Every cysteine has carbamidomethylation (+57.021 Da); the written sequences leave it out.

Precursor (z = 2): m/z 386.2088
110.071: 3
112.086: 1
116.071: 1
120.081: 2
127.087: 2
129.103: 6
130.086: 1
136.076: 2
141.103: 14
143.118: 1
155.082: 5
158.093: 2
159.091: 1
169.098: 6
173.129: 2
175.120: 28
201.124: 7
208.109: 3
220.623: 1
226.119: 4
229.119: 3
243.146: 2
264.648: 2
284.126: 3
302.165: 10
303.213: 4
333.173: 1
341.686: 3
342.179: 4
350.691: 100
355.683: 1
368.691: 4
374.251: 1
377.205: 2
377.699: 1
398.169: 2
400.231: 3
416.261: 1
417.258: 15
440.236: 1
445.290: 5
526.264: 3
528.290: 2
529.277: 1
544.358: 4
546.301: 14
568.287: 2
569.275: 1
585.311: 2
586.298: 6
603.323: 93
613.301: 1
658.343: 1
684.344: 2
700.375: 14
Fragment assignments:
175.120 y1
303.213 y2
417.258 y3
546.301 y4
603.323 y5
302.165 y5++
700.375 y6
350.691 y6++
169.098 b2
226.119 b3
158.093 y1-NH3
400.231 y3-NH3
528.290 y4-H2O
529.277 y4-NH3
264.648 y4-H2O++
585.311 y5-H2O
586.298 y5-NH3
341.686 y6-H2O++
342.179 y6-NH3++
208.109 b3-H2O
141.103 a2
377.205 prec-H2O++
377.699 prec-NH3++
127.087 internal PG-CO
155.082 internal PG
243.146 internal NK
284.126 internal PGE
398.169 internal PGEN
526.264 internal PGENK
112.086 imm R-NH3
First choice: APGENKR (confidence 0.99)
Modified residues: none
Elemental formula: C31H54N12O11
Intensity explained: 86%
Species: Homo sapiens
Neutral mass: 770.403 Da

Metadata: The sample comes from Homo sapiens. Frag. method: HCD.